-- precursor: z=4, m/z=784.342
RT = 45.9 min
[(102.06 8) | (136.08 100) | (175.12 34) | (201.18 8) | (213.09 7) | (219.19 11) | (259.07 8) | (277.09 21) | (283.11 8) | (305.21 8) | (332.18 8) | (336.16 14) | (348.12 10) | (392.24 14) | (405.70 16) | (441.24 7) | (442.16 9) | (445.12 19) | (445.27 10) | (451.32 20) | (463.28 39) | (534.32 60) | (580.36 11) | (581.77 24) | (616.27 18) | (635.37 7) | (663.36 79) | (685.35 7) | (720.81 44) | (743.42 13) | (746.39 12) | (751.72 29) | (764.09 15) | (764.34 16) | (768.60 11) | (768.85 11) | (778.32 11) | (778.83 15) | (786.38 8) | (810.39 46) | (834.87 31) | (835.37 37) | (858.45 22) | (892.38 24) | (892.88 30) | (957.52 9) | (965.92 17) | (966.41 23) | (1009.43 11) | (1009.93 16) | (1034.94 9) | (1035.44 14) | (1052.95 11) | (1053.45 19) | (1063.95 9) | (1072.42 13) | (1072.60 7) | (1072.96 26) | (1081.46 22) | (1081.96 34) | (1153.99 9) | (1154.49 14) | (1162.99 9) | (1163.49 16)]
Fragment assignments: Y immonium (136.08), b4 (663.36), b3 (534.32), b5 (810.39), y10++ (720.81), b2 (463.28), y12++ isotope (835.37), y17++ isotope (1081.96), y1 (175.12), y12++ (834.87), y13++ isotope (892.88), y8++ (581.77), y13++ (892.38), y14++ isotope (966.41), y17++ (1081.46), int(EM(ox)) (277.09), y16++ isotope (1053.45), y4 (616.27), y14++ (965.92), y15++ isotope (1009.93), y18++ isotope (1163.49), y11++ isotope (778.83), y18-NH3++ (1154.49), b1 (392.24), b5-CH4SO (746.39), y11++ (778.32), y16++ (1052.95), y15++ (1009.43), int(AEM(ox)) (348.12), y18++ (1162.99), int(DYY) (442.16), y18-H2O++ (1153.99), intact tag (305.21), int(EM(ox)-H2O) (259.07), E immonium (102.06), a4 (635.37)
Hits:
- (itraq8)-SAAEM(ox)YGSSFDLDYDFQRDYYDR - 99%
Molecular formula: C131[13C]7H192N33[15N]O48S
Intensity explained: 71%
Bonds covered: 16 of 22
Protein: Heterogeneous nuclear ribonucleoprotein C (Hnrnpc, G3V9R8)

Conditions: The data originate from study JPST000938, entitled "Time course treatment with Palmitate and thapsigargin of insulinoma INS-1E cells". Species sampled: Rattus rattus. Experimental condition: material: INS-1E insulinoma cells; strain: INS-1E. Digestion was done with trypsin. The instrument was LTQ Orbitrap Velos, and the fragmentation method was HCD.